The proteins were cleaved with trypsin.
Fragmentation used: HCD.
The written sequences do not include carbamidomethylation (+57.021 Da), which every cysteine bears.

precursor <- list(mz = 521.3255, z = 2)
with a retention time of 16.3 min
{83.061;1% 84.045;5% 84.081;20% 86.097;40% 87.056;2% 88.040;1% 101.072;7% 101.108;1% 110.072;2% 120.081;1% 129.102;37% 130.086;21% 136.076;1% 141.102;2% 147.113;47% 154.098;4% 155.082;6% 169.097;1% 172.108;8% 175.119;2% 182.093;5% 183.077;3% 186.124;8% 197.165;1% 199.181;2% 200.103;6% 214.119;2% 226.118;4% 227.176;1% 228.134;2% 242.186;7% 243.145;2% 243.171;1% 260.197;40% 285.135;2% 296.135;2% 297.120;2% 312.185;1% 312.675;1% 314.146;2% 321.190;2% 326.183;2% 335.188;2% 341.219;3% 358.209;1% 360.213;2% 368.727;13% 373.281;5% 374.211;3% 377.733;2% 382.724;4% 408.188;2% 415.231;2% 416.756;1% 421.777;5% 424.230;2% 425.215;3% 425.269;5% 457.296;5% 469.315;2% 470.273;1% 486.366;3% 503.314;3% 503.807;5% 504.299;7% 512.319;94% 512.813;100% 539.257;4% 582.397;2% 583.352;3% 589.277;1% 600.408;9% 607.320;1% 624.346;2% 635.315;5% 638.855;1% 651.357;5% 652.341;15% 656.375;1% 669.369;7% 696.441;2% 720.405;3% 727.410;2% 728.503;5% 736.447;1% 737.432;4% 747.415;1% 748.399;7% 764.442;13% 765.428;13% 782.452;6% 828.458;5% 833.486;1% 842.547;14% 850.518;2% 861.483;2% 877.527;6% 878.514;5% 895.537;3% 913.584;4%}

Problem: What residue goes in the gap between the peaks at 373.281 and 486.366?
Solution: Spacing 113.085 -> leucine or isoleucine (L/I), residue mass 113.084.

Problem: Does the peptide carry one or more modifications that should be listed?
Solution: No, there is none to report.

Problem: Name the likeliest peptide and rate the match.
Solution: {"QANKNLILK": "secure"}

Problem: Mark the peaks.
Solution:
m/z 84.05: imm(Q-NH3)
m/z 84.08: imm(K-NH3)
m/z 86.10: imm(L/I)
m/z 87.06: imm(N)
m/z 101.07: a1
m/z 101.11: imm(K)
m/z 129.10: y1-H2O
m/z 130.09: y1-NH3
m/z 147.11: y1
m/z 172.11: a2
m/z 182.09: b2-H2O
m/z 183.08: b2-NH3
m/z 199.18: int. LI-CO
m/z 200.10: b2
m/z 227.18: int. LI
m/z 228.13: int. NL
m/z 242.19: y2-H2O
m/z 243.15: int. NK
m/z 243.17: y2-NH3
m/z 260.20: y2
m/z 296.14: b3-H2O
m/z 297.12: b3-NH3
m/z 314.15: b3
m/z 326.18: b6-H2O++
m/z 335.19: b6++
m/z 341.22: int. NLI
m/z 373.28: y3
m/z 382.72: b7-H2O++
m/z 421.78: y7++
m/z 424.23: b4-H2O
m/z 425.22: b4-NH3
m/z 457.30: y8++
m/z 469.32: int. KNLI
m/z 470.27: int. NKNL
m/z 486.37: y4
m/z 512.32: parent-H2O++
m/z 512.81: parent-NH3++
m/z 539.26: b5-NH3
m/z 600.41: y5
m/z 651.36: b6-H2O
m/z 652.34: b6-NH3
m/z 669.37: b6
m/z 728.50: y6
m/z 764.44: b7-H2O
m/z 765.43: b7-NH3
m/z 782.45: b7
m/z 842.55: y7
m/z 877.53: b8-H2O
m/z 878.51: b8-NH3
m/z 895.54: b8
m/z 913.58: y8

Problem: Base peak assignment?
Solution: What appears at m/z 512.813 is parent-NH3++, namely the whole peptide after loss of ammonia.

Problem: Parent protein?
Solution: Zinc finger CCCH domain-containing protein 14 (ZC3H14, Q6PJT7), residues 349 to 357.

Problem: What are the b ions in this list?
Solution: b2, b3, b6, b7 and b8.